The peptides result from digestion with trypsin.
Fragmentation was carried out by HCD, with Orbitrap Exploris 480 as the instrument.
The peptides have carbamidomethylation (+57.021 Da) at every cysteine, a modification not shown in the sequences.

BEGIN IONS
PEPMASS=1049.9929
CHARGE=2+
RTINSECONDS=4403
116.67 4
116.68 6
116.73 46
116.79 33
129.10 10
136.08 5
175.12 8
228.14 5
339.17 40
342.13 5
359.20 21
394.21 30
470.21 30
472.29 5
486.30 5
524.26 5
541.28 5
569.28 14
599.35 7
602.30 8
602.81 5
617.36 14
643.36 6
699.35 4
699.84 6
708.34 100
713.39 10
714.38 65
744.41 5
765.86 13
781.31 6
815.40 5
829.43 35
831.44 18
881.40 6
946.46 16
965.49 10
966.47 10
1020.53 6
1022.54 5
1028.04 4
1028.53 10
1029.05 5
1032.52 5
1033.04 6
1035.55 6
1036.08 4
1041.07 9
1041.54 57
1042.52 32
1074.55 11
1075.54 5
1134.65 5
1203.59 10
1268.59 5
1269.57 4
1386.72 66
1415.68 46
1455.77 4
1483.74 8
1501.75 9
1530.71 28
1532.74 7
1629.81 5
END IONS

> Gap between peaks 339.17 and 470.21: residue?
The residue mass of methionine (M) is 131.04, which matches the gap of 131.04.

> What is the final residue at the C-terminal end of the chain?
R (arginine).

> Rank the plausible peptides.
[Gln->pyro-Glu]-QLNMVDPDEKDSTGNLPSR
Conf.: 0.99

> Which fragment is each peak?
y13^2 (708.34); y13 (1415.68); b3 (339.17); b4 (470.21); y14 (1530.71); y3 (359.20); y8 (831.44); y9 (946.46); b5 (569.28); y14^2 (765.86); y10 (1074.55); y11 (1203.59); y11^2 (602.30); y1 (175.12); y13-NH3^2 (699.84); y6 (643.36); y4 (472.29); a5 (541.28); y7 (744.41); y15^2 (815.40); int PDE (342.13); y13-H2O^2 (699.35)

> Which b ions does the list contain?
b3, b4 and b5.